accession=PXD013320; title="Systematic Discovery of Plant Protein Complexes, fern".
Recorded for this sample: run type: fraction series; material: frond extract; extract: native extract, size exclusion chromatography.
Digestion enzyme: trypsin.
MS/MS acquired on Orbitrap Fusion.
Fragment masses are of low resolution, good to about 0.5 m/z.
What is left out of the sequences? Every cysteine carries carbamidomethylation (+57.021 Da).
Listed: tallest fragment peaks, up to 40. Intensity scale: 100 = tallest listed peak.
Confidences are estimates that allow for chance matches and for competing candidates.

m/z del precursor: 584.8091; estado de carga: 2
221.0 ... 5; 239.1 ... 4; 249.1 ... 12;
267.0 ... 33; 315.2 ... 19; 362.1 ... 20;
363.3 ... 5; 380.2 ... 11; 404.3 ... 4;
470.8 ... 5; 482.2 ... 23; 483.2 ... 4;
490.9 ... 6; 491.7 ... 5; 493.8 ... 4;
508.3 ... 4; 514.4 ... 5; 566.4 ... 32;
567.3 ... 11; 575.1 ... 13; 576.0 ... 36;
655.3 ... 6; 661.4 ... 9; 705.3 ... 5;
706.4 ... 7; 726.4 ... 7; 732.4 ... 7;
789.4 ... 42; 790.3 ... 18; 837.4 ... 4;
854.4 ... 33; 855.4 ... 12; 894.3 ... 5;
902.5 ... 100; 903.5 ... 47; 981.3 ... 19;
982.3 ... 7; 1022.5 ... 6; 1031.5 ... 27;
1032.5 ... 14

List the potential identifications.
* HEIGAFAQPAK (confident, 99%)

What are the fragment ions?
a2 at 239.1, b2-H2O at 249.1, b2 at 267.0, y3 at 315.2, b3-H2O at 362.1, b3-H2O iso1 at 363.3, b3 at 380.2, b5 at 508.3, y5 at 514.4, p-H2O 2+ at 576.0, b6 at 655.3, y6 at 661.4, b7 at 726.4, y7 at 732.4, y8 at 789.4, y8 iso1 at 790.3, b8-NH3 at 837.4, b8 at 854.4, b8 iso1 at 855.4, y9 at 902.5, y9 iso1 at 903.5, b10 at 1022.5, y10 at 1031.5, y10 iso1 at 1032.5

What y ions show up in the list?
y3, y5, y6, y7, y8, y9 and y10.

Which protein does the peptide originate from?
Acetyl-coenzyme A synthetase (KP509_20G073600, A0A8T2SH27), residues 686 to 696.

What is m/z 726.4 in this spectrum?
It is b7 at m/z 726.4: the first 7 residues (HEIGAFA), charge 1+.